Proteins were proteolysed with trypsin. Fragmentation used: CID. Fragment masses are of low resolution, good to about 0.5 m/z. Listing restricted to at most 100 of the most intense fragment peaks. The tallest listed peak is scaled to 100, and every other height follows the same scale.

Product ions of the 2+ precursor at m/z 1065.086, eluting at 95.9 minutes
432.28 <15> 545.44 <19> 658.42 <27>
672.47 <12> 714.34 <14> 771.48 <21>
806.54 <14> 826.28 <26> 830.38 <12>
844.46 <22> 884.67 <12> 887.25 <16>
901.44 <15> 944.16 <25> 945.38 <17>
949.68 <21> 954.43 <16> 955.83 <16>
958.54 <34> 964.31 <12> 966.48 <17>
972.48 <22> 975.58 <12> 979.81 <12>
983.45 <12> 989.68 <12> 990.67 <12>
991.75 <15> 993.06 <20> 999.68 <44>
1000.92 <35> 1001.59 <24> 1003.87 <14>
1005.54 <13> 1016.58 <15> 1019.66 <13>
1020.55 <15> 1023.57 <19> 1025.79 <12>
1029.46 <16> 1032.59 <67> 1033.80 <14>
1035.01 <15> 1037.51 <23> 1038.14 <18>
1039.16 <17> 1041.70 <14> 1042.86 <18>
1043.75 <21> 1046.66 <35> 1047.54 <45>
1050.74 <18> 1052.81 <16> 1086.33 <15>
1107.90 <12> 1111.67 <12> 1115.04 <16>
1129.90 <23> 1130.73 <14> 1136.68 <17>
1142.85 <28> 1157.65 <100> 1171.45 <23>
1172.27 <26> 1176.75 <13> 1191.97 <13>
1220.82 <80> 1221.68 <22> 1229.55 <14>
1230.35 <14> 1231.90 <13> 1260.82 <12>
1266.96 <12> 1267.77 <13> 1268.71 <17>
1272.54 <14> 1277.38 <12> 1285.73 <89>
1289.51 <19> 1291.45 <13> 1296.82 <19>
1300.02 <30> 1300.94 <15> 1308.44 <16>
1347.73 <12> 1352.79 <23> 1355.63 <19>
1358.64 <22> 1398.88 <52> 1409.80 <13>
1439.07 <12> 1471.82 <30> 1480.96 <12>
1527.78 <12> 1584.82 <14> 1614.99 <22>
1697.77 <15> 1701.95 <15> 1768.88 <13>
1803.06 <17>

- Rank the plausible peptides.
  1. NVLTSSEIQSADIIILAVDK (prob. 0.99)

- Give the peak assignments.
  432.28 y4 | 545.44 y5 | 658.42 y6 | 771.48 y7 | 884.67 y8 | 999.68 y9 | 1157.65 y11 | 1285.73 y12 | 1398.88 y13 | 1527.78 y14 | 1614.99 y15 | 1701.95 y16 | 1803.06 y17 | 958.54 y18++ | 844.46 b8 | 972.48 b9 | 1358.64 b13 | 1471.82 b14 | 1584.82 b15 | 1267.77 y12-H2O | 1268.71 y12-NH3 | 714.34 b7-NH3 | 954.43 b9-H2O

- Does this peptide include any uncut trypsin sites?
  None.

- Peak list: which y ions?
  y4, y5, y6, y7, y8, y9, y11, y12, y13, y14, y15, y16, y17 and y18.

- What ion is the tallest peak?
  The signal at m/z 1157.65 corresponds to y11, namely the last 11 residues (SADIIILAVDK), charge 1+.